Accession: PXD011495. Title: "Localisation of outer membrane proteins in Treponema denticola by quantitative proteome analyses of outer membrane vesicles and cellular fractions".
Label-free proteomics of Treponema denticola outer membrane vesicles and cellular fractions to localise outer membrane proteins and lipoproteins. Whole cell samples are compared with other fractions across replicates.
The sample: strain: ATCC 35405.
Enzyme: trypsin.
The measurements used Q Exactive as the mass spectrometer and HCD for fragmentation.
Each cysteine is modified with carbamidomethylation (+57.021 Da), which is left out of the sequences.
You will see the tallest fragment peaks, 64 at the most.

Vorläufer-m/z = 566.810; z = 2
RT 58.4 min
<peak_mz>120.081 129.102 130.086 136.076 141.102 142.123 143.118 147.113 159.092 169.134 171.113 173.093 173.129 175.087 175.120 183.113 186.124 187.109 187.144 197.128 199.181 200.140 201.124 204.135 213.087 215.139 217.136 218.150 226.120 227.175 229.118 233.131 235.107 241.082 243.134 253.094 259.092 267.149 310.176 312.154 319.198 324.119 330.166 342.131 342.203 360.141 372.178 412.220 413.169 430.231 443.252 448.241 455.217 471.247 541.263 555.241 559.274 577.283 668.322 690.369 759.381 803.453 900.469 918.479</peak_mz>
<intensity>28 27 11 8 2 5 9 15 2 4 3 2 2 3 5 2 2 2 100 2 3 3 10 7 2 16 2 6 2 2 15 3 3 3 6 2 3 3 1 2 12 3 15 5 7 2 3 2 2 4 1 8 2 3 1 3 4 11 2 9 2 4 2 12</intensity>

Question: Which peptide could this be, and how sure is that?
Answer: {"TLDLIEETAK": "high, 99%"}

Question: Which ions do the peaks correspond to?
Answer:
129.102 y1-H2O
130.086 y1-NH3
147.113 y1
173.093 internal-TA
187.144 a2
197.128 b2-H2O
199.181 internal-LI-CO
200.140 y2-H2O
201.124 y2-NH3
215.139 b2
218.150 y2
227.175 internal-LI
229.118 internal-LD
241.082 internal-EE-H2O
243.134 internal-IE
259.092 internal-EE
312.154 b3-H2O
319.198 y3
330.166 b3
342.131 internal-EET-H2O
342.203 internal-LDL
360.141 internal-EET
372.178 internal-IEE
430.231 y4-H2O
443.252 b4
448.241 y4
471.247 internal-DLIE
559.274 y5-H2O
577.283 y5
690.369 y6
803.453 y7
900.469 y8-H2O
918.479 y8

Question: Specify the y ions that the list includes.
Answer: y1, y2, y3, y4, y5, y6, y7 and y8.